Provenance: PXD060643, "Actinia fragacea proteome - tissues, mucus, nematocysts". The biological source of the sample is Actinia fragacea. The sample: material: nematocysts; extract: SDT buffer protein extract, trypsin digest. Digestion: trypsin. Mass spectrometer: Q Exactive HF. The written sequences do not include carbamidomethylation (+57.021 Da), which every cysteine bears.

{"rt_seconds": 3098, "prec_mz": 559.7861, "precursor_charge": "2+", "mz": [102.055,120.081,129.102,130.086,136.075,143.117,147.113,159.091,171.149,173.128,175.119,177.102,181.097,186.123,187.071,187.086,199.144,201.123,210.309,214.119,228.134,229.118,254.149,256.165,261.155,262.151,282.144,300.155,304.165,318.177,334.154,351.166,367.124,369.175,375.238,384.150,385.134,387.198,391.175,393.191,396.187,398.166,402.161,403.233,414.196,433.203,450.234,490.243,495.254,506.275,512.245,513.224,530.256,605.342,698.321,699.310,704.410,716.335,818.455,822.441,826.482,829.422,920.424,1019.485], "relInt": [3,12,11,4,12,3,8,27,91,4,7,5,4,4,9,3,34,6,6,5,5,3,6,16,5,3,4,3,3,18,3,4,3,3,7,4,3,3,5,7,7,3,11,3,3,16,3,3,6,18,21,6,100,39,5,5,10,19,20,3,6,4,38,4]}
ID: VVGFWPN[Deamidated]GNK (99%)
Calculated monoisotopic mass: 1117.5556 Da
Precursor mass error: +1.8 ppm
Matched intensity: 62%
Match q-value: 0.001
Precursor neutral mass: 1117.558 Da
Interpreted peaks: 120.081 = Imm-F, 129.102 = y1-H2O, 130.086 = y1-NH3, 147.113 = y1, 159.091 = Imm-W, 171.149 = a2, 199.144 = b2, 256.165 = b3, 261.155 = y2, 304.165 = int(VGF), 318.177 = y3, 334.154 = int(FW), 375.238 = a4, 384.150 = int(PN[Deamidated]GN), 391.175 = int(GFW), 403.233 = b4, 433.203 = y4, 490.243 = int(VGFW), 513.224 = y5-NH3, 530.256 = y5, 699.310 = y6-NH3, 716.335 = y6, 920.424 = y8, 1019.485 = y9